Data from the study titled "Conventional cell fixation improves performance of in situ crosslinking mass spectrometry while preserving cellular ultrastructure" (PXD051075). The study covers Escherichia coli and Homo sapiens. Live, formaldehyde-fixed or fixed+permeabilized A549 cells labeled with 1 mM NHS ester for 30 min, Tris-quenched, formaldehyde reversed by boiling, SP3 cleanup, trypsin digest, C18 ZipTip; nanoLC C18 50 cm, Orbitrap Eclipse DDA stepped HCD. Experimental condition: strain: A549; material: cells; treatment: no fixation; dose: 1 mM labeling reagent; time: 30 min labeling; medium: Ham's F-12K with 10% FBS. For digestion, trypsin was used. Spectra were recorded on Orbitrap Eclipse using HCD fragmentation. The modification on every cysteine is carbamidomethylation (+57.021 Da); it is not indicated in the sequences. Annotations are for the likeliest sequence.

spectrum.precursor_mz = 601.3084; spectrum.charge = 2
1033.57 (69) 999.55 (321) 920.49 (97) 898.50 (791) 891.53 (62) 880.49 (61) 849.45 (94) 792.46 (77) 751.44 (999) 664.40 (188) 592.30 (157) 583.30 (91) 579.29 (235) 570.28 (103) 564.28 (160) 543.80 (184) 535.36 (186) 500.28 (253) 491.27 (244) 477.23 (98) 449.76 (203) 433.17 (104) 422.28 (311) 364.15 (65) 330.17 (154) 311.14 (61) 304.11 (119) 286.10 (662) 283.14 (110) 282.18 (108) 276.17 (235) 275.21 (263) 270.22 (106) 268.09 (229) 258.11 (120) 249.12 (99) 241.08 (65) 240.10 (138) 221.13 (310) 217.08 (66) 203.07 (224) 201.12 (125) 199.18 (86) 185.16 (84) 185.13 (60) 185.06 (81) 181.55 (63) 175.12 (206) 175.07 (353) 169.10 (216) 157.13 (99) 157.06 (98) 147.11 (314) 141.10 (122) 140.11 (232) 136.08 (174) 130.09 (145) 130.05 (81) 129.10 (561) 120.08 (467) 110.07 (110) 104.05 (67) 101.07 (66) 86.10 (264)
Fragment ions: 147.11 (y1 +K); 275.21 (y2 +K); 422.28 (y3 +F); 535.36 (y4 +I); 664.40 (y5 +E); 751.44 (y6 +S); 898.50 (y7 +F); 449.76 (y7^2); 999.55 (y8 +T); 500.28 (y8^2); 543.80 (y9^2 +S); 203.07 (b2 +N(+0.98)S); 304.11 (b3 +T); 129.10 (y1-18); 130.09 (y1-17); 880.49 (y7-18); 491.27 (y8-18^2); 185.06 (b2-18); 286.10 (b3-18); 433.17 (b4-18); 175.07 (a2); 592.30 (parent-18^2); 217.08 (int(SE)); 221.13 (int(TF-28)); 249.12 (int(TF)); 276.17 (int(FK)); 330.17 (int(SEI)); 364.15 (int(FSE)); 477.23 (int(FSEI)); 86.10 (L/I immonium); 120.08 (F immonium)
Suggested sequence: N(+0.98)STFSEIFKK
Estimated probability: 0.99
Modified residues: deamidation on N1; Chemical formula: C55H84N12O18; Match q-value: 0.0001; From protein: Transketolase (TKT, P29401); Order not shown by the fragments: none